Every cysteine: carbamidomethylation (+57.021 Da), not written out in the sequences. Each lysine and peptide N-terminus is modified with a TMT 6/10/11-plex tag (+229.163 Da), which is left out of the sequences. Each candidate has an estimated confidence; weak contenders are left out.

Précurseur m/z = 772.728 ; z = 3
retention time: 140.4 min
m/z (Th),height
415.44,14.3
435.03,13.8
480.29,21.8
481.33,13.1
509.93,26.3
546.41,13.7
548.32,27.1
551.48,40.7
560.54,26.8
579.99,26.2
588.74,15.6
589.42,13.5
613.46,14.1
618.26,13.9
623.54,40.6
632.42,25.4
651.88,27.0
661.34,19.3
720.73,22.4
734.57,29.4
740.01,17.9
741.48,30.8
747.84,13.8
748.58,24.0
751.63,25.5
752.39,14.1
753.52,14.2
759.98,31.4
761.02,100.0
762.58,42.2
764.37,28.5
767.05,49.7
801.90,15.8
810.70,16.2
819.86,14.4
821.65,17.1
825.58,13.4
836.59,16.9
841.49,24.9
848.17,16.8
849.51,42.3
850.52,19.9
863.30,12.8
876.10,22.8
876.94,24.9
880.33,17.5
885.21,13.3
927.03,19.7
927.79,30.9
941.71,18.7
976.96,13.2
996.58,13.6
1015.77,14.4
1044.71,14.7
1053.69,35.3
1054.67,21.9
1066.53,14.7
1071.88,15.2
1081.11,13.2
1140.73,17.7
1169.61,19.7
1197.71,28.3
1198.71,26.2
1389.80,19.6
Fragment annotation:
- y4, 548.32
- y6, 748.58
- y7, 849.51
- y8, 996.58
- y9, 1053.69
- y10, 1140.73
- y11, 1197.71
- b3, 613.46
- b8 2+, 509.93
- b9 2+, 560.54
- b11 2+, 632.42
- b13 2+, 734.57
- b16 2+, 885.21
- b17 2+, 941.71
- b19 2+, 1071.88
- b10-H2O 2+, 579.99
- b11-H2O 2+, 623.54
- b16-H2O 2+, 876.10
- p-H2O 3+, 767.05
- y7 M+1, 850.52
- y9 M+1, 1054.67
- y11 M+1, 1198.71
Peptide: VFHSFGGGTGSGFTSLLMER
Assignment confidence: almost certain
Modifications: only the fixed ones; Formula: C101[13C]4H159N26[15N]O30S; Theoretical neutral mass: 2315.1571 Da; Share of listed intensity explained: 39%; Measured neutral mass: 2315.162 Da; Specificity: one end was not made by the enzyme

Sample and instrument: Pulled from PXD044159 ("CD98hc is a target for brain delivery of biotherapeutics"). The specimen is from Homo sapiens. The sample was digested using trypsin. Which instrument and fragmentation? Orbitrap Fusion and CID. Expect fragment mass errors of up to 0.5 m/z.